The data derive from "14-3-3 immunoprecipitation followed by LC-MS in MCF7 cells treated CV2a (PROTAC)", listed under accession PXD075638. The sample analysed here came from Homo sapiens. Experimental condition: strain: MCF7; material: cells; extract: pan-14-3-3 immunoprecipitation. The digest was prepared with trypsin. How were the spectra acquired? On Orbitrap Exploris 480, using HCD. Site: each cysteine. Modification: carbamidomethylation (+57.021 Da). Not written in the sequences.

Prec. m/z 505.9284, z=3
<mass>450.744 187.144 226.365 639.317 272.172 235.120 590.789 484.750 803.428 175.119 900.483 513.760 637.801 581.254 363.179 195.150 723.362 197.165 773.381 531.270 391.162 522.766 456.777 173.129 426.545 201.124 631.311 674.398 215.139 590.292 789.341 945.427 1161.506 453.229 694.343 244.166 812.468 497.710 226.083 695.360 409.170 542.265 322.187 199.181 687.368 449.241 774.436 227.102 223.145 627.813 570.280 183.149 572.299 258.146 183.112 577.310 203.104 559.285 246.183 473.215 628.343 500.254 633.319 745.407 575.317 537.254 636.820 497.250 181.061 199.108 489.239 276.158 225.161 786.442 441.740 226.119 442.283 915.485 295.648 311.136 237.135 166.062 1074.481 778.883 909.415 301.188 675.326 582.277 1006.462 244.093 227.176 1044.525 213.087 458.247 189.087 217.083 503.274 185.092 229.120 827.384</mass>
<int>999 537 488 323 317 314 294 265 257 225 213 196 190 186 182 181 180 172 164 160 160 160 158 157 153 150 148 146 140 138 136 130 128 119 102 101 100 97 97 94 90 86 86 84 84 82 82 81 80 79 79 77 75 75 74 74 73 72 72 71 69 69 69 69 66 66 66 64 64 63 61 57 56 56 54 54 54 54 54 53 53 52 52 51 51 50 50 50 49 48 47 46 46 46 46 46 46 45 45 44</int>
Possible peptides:
#1 KILSEGVDHCMVK (highly likely)
Modified residues: only the fixed ones
Molecular formula: C64H110N18O20S2
Monoisotopic mass: 1514.7585 Da
Error: +3.2 ppm
Explained intensity: 11%
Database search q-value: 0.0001
Protein match: E3 ubiquitin-protein ligase MYCBP2 (MYCBP2, O75592)
Protein's organism: Homo sapiens
Order not shown by the fragments: G6-V7, D8-H9, V12-K13
Peak annotations: 637.801: y_11 2+ | 581.254: y_10 2+ | 789.341: y_6 | 945.427: y_8 | 1161.506: y_10 | 694.343: y_12 2+ | 570.280: b_10 2+ | 246.183: y_2 | 473.215: y_8 2+ | 500.254: precursor-NH3 3+ | 537.254: y_4 | 225.161: b_2-NH3 | 1074.481: y_9